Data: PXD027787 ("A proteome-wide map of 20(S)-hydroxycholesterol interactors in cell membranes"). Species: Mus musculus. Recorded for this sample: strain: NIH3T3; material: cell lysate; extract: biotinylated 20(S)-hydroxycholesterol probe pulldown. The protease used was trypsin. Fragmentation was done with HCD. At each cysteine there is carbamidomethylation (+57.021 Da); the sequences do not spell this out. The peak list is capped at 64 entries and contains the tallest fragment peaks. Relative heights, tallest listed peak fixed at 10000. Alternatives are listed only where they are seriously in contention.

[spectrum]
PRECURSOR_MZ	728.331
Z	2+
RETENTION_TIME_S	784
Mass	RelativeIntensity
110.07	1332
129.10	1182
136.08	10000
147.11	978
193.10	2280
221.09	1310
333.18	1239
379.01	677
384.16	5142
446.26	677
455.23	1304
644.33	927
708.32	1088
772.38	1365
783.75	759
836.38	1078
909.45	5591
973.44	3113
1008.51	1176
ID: GYYVHQDM[+15.9949]LGEK [firm]
Formula: C64H94N16O21S
Calculated mass: 1454.6500 Da
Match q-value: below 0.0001
Taxon: Mus musculus
Neutral mass: 1454.647 Da
Stretches of unproven order: G1-Y2, D7-M8, G10-E11
Fragment ions: 110.07 -> H immonium; 129.10 -> y1-H2O; 136.08 -> Y immonium; 147.11 -> y1; 193.10 -> a2; 221.09 -> b2; 333.18 -> y3; 384.16 -> b3; 446.26 -> y4; 644.33 -> y6-CH4SO; 708.32 -> y6; 772.38 -> y7-CH4SO; 836.38 -> y7; 909.45 -> y8-CH4SO; 973.44 -> y8; 1008.51 -> y9-CH4SO